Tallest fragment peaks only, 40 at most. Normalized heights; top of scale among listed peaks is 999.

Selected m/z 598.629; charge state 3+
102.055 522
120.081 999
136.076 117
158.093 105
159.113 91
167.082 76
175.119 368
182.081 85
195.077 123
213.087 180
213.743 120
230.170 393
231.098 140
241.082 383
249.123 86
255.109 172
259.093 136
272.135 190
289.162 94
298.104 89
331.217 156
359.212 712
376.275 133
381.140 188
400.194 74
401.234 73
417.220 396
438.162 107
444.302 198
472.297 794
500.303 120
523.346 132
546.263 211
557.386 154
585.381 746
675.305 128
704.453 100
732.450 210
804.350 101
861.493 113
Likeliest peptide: (tmt)-ELLFEEEEEGANR 0.99
Theoretical neutral mass: 1792.8682 Da
Intensity explained: 80%
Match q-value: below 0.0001
Source protein: Claspin (Claspin, Q8IRB5)
Species: Drosophila melanogaster
Measured neutral mass: 1792.865 Da
Matched peaks: 102.055 -> imm E; 120.081 -> imm F; 158.093 -> y1-NH3; 175.119 -> y1; 230.170 -> intact tag; 231.098 -> int(EE-CO); 241.082 -> int(EE-H2O); 259.093 -> int(EE); 272.135 -> y2-NH3; 289.162 -> y2; 331.217 -> a1; 359.212 -> b1; 400.194 -> y4-NH3; 417.220 -> y4; 444.302 -> a2; 472.297 -> b2; 546.263 -> y5; 557.386 -> a3; 585.381 -> b3; 675.305 -> y6; 704.453 -> a4; 732.450 -> b4; 804.350 -> y7; 861.493 -> b5

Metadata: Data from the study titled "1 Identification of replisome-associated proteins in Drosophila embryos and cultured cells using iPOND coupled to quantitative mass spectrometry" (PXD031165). This sample is of Drosophila melanogaster origin. Protease for the digest: trypsin. The experiment used HCD for fragmentation.